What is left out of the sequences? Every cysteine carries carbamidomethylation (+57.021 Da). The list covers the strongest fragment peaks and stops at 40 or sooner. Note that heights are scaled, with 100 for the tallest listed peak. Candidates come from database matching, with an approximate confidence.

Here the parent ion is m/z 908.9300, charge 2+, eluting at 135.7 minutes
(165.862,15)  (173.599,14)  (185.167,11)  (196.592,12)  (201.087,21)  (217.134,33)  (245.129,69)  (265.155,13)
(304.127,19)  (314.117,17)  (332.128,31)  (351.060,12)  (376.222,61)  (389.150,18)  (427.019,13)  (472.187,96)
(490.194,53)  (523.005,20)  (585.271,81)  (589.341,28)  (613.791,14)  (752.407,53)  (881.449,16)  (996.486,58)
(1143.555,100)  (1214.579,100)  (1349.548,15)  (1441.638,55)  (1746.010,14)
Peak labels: {"b2": 201.087, "internal PF-CO": 217.134, "internal PF": 245.129, "a3": 304.127, "b3-H2O": 314.117, "b3": 332.128, "y3": 376.222, "b4": 389.150, "b5-H2O": 472.187, "b5": 490.194, "b6-H2O": 585.271, "y5": 589.341, "y6": 752.407, "y7": 881.449, "y8": 996.486, "y9": 1143.555, "y10": 1214.579, "b13": 1441.638}
Suggested sequence: [Acetyl]-ASMGTLAFDEYGRPFL 0.99
Mods: acetylation on the N-terminus
Chemical formula: C83H121N19O25S
Calculated mass: 1815.8502 Da
Matched intensity: 86%
From protein: T-complex protein 1 subunit epsilon (CCT5, P48643)
Residues: 2-17

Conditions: The sample is from Homo sapiens. Cultured erythroid cells from cord blood progenitors sampled over days of differentiation; protein digestion with strong cation exchange fractionation into 4 fractions; LC-MS/MS on Q Exactive, label-free quantification. The fragmentation method was HCD.